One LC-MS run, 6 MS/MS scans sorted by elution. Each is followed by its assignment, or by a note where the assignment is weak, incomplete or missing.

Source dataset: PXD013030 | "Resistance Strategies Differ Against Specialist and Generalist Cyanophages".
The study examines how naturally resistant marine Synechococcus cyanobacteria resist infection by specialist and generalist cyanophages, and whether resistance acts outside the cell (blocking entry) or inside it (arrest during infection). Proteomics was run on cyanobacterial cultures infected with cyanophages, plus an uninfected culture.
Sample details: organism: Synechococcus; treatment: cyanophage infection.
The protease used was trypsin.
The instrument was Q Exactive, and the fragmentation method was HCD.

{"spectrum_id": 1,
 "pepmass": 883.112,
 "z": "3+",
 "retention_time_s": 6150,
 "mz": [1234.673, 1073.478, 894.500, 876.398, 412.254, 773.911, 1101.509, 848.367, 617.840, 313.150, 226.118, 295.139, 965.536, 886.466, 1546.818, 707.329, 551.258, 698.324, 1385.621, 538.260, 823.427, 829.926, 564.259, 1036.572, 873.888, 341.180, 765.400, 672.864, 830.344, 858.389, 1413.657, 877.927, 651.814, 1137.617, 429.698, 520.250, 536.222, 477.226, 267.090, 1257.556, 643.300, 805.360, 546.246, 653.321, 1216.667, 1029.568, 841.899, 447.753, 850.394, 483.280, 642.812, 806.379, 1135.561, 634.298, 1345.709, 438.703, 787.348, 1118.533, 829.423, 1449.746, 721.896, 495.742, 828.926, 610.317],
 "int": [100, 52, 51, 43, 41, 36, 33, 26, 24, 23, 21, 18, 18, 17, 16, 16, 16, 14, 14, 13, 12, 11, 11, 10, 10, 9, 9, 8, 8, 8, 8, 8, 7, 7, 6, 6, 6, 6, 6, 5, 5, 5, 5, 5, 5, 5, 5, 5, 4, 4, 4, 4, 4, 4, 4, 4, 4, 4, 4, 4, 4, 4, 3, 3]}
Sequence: no reliable match

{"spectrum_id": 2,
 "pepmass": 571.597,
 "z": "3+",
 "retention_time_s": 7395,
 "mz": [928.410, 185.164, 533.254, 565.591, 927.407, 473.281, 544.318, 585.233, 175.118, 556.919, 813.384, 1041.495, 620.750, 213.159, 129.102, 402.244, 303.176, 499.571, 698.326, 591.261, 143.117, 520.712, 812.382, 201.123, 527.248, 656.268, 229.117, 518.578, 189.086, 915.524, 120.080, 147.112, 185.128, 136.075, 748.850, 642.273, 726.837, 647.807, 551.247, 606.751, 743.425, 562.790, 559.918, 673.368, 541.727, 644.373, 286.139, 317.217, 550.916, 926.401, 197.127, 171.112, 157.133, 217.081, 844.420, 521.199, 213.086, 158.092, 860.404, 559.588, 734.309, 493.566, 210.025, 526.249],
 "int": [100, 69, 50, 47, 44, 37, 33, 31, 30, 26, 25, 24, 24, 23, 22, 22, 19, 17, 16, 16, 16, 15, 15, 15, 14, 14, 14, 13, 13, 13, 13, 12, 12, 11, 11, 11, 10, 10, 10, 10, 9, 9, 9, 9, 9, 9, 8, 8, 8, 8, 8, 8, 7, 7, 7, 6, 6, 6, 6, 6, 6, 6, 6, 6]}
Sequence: DTTTIVAEGNEAAVGAR, carrying a potassium ion in place of a proton (+37.956 Da) at an undetermined site, highly likely
Peak annotations: [(158.09, "y(1)-17"), (175.12, "y(1)"), (189.09, "a(2)"), (217.08, "b(2)"), (303.18, "y(3)"), (402.24, "y(4)"), (473.28, "y(5)"), (499.57, "y(15)^3+"), (533.25, "y(16)^3+"), (541.73, "y(11)^2+"), (544.32, "y(6)"), (565.59, "parent-18^3+"), (591.26, "y(12)^2+"), (647.81, "y(13)^2+"), (673.37, "y(7)"), (698.33, "y(14)^2+"), (748.85, "y(15)^2+"), (844.42, "y(9)")]

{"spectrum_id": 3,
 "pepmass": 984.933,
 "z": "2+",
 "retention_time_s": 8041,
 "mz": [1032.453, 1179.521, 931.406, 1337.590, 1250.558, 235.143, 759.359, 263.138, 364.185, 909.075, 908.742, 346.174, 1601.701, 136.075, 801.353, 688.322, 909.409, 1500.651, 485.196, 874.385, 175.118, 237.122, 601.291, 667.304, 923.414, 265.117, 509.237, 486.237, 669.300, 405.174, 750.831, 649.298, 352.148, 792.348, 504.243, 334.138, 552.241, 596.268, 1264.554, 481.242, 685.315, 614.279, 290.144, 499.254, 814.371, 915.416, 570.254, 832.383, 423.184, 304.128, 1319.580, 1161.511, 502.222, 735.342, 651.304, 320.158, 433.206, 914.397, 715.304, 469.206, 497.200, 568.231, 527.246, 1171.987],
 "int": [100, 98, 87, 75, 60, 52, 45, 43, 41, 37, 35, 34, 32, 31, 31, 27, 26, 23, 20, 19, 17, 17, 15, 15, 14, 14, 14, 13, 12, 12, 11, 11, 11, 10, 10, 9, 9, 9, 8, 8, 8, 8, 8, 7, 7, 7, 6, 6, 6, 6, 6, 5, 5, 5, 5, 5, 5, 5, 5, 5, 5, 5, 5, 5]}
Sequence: YVTYSAFTGD[Carbamidomethyl]ASVMEDR, about even; YVTYSAFTGDASVM[Carbamidomethyl]EDR, less likely; YVTYSAFTGDASVME[Carbamidomethyl]DR, less likely
Peak annotations (best match): [(136.08, "immonium Y"), (175.12, "y(1)"), (235.14, "a(2)"), (263.14, "b(2)"), (290.14, "y(2)"), (320.16, "int(AFT)"), (334.14, "int(TYS-18)"), (346.17, "b(3)-18"), (352.15, "int(TYS)"), (364.19, "b(3)"), (423.18, "int(TYSA)"), (469.21, "int(YSAF)"), (499.25, "a(4)"), (509.24, "b(4)-18"), (527.25, "b(4)"), (596.27, "b(5)-18"), (614.28, "b(5)"), (649.30, "y(5)"), (667.30, "b(6)-18"), (685.32, "b(6)"), (814.37, "b(7)-18"), (832.38, "b(7)"), (915.42, "b(8)-18")]

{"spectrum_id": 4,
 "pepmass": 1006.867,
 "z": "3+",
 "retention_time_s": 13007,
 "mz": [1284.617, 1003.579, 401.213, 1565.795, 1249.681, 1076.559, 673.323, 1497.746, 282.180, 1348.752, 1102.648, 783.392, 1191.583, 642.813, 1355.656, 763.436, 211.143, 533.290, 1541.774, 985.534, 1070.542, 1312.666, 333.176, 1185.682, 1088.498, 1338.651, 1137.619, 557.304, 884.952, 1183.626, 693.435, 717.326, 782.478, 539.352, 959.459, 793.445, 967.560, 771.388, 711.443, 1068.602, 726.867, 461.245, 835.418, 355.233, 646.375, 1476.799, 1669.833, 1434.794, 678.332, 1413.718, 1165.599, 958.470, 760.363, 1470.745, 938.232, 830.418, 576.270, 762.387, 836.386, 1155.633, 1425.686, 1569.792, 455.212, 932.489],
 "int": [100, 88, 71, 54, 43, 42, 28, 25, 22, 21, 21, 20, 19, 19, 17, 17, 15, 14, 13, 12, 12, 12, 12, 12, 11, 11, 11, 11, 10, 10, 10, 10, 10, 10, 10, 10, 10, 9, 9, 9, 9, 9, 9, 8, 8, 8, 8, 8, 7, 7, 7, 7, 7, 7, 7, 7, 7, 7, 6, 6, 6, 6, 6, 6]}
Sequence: LVAALATAAGQTSPSLPLAPVEELC[Carbamidomethyl]GVPER with an M+1 precursor, about even
Peak annotations: [(211.14, "int(LP)"), (282.18, "int(PLA)"), (355.23, "b(4)"), (401.21, "y(3)"), (455.21, "int(PVEE)"), (539.35, "b(6)"), (557.30, "y(5)"), (642.81, "y(11)^2+"), (678.33, "y(12)^2+"), (693.44, "b(8)-18"), (711.44, "b(8)"), (717.33, "y(6)"), (782.48, "b(9)"), (783.39, "y(14)^2+"), (830.42, "y(7)"), (959.46, "y(8)"), (967.56, "b(11)"), (1068.60, "b(12)"), (1088.50, "y(9)"), (1137.62, "b(13)-18"), (1155.63, "b(13)"), (1284.62, "y(11)"), (1355.66, "y(12)"), (1434.79, "b(16)-18"), (1565.80, "y(14)")]

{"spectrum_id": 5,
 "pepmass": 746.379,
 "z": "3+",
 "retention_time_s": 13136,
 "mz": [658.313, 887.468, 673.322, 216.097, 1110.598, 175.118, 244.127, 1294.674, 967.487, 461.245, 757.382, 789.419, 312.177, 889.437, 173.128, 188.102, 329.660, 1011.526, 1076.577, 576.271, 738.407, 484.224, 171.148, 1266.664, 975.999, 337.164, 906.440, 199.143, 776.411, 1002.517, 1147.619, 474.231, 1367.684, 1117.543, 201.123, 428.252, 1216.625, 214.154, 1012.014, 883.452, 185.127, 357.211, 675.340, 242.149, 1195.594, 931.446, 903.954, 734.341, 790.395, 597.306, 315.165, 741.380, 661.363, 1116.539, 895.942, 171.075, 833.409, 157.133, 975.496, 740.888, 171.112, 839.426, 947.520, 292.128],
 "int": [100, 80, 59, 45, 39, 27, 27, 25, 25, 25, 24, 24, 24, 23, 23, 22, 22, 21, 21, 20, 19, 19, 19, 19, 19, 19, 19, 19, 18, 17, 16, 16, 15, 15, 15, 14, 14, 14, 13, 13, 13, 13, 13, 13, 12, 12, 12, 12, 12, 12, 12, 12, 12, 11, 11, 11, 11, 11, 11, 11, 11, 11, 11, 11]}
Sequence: NTAGQDVALTAEVQQ[Deamidated]LLGDHR, highly likely; NTAGQDVALTAEVQ[Deamidated]QLLGDHR, less likely
Molecular formula: C93H153N29O35; Explained intensity: 28%; Bond coverage: 14 of 20
Peak annotations (best match): [(175.12, "y(1)"), (188.10, "a(2)"), (216.10, "b(2)"), (312.18, "y(2)"), (357.21, "int(ALTA)"), (484.22, "y(4)"), (597.31, "y(5)"), (675.34, "y(12)-18^2+"), (740.89, "y(13)^2+"), (776.41, "y(14)^2+"), (839.43, "y(7)"), (883.45, "y(16)^2+"), (967.49, "y(8)"), (976.00, "y(18)^2+"), (1002.52, "y(19)-18^2+"), (1011.53, "y(19)^2+"), (1195.59, "y(10)"), (1266.66, "y(11)"), (1367.68, "y(12)")]

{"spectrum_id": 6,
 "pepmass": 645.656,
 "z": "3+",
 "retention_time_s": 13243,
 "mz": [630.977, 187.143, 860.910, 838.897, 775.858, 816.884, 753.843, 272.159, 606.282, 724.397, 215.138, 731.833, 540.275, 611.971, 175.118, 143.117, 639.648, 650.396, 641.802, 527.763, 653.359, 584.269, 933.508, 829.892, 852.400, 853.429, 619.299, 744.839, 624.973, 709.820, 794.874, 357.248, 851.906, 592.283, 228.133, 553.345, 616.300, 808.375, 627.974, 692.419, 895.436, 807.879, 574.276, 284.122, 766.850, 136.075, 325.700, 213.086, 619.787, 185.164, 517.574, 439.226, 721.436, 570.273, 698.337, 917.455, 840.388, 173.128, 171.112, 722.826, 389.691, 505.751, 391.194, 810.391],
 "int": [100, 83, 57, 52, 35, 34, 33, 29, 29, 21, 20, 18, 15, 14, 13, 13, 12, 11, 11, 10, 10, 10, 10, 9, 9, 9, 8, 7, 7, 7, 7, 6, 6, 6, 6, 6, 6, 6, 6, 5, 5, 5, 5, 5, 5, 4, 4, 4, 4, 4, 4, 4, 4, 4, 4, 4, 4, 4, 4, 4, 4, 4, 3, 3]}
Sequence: TLGLPTNAYIEALTYTR with a potassium ion in place of a proton (+37.956 Da); the site is not settled, highly likely
Peak annotations: [(136.08, "immonium Y"), (175.12, "y(1)"), (187.14, "a(2)"), (215.14, "b(2)"), (272.16, "b(3)"), (439.23, "y(3)"), (540.28, "y(4)"), (574.28, "y(15)^3+"), (584.27, "y(9)^2+"), (611.97, "y(16)^3+"), (619.79, "y(10)^2+"), (639.65, "parent-18^3+"), (653.36, "y(5)"), (724.40, "y(6)"), (766.85, "y(13)-18^2+"), (775.86, "y(13)^2+"), (851.91, "y(15)-18^2+"), (852.40, "y(15)-17^2+"), (860.91, "y(15)^2+"), (917.46, "y(16)^2+")]